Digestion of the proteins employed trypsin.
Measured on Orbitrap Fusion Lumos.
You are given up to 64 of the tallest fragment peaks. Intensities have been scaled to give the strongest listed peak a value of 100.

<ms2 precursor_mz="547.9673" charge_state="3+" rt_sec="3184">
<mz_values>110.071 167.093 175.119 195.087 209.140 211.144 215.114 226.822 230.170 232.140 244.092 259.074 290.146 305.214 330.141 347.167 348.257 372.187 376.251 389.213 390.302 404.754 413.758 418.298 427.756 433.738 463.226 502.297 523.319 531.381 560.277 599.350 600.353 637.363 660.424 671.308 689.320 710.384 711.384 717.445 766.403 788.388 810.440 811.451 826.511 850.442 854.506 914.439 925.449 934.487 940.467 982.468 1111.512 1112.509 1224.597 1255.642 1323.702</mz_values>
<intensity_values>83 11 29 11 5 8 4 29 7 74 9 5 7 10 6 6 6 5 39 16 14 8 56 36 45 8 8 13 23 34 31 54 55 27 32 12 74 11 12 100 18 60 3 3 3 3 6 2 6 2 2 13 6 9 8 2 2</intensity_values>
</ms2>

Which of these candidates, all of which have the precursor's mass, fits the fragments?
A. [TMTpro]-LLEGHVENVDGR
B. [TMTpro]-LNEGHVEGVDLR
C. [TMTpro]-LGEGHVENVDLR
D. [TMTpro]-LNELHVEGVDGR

Answer: A
A count of matched b and y ions gives 17 for A, 4 for B, 4 for C and 5 for D.

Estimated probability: 99%
Fragment ions:
- b4, 717.445
- immonium H, 110.071
- y2, 232.140
- y6, 689.320
- y7, 788.388
- b5^2, 427.756
- b1, 418.298
- b2, 531.381
- b3, 660.424
- y5, 560.277
- y1, 175.119
- a1, 390.302
- y9, 982.468
- y6-H2O, 671.308
- int(GH), 195.087
- int(GH-CO), 167.093
- cleaved tag, 305.214
- int(EN), 244.092
- y8^2, 463.226
- y11, 1224.597
- y3, 347.167
- y8, 925.449
- y3-NH3, 330.141
- b5, 854.506
- y10, 1111.512
- y2-NH3, 215.114
- a5, 826.511